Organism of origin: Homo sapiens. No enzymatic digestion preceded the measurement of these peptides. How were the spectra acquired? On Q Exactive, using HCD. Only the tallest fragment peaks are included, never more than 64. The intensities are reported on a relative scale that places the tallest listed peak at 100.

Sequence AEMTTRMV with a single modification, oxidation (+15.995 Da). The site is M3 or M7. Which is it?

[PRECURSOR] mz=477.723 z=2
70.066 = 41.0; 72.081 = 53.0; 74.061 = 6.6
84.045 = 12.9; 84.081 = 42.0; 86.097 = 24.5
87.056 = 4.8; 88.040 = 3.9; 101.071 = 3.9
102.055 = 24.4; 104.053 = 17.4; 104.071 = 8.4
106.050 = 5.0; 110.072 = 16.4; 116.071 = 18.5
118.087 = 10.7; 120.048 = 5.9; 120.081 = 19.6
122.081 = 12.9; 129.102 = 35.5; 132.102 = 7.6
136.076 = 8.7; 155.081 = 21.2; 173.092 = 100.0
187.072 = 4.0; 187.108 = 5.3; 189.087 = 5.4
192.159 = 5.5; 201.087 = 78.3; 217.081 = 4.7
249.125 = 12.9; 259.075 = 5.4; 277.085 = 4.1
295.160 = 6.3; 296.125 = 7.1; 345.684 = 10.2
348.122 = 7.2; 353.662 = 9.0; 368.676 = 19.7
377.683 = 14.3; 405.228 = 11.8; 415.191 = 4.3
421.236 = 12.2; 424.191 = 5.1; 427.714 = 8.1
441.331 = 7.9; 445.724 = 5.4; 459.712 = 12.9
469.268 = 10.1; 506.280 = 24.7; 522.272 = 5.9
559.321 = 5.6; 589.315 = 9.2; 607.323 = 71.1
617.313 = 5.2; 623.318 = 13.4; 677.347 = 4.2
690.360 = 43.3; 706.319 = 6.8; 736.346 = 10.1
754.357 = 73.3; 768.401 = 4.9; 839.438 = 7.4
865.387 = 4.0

The modification is placed on M3, which gives AEM(+15.99)TTRMV. What is seen for y(2) at 249.125, y(4) at 506.280 and y(5) at 607.323 fits M3 and does not fit M7.

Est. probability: 0.99
Fragment assignments: 72.081 imm. V; 74.061 imm. T; 84.045 imm. E-H2O; 102.055 imm. E; 104.053 imm. M; 118.087 y(1); 173.092 a(2); 201.087 b(2); 249.125 y(2); 259.075 internal EM(+15.99)-H2O; 277.085 internal EM(+15.99); 295.160 y(5)-H2O++; 345.684 y(6)-CH4SO++; 348.122 b(3); 353.662 b(6)++; 368.676 y(6)-H2O++; 377.683 y(6)++; 405.228 y(3); 445.724 precursor-CH4SO++; 506.280 y(4); 589.315 y(5)-H2O; 607.323 y(5); 690.360 y(6)-CH4SO; 706.319 b(6); 736.346 y(6)-H2O; 754.357 y(6); 865.387 y(7)-H2O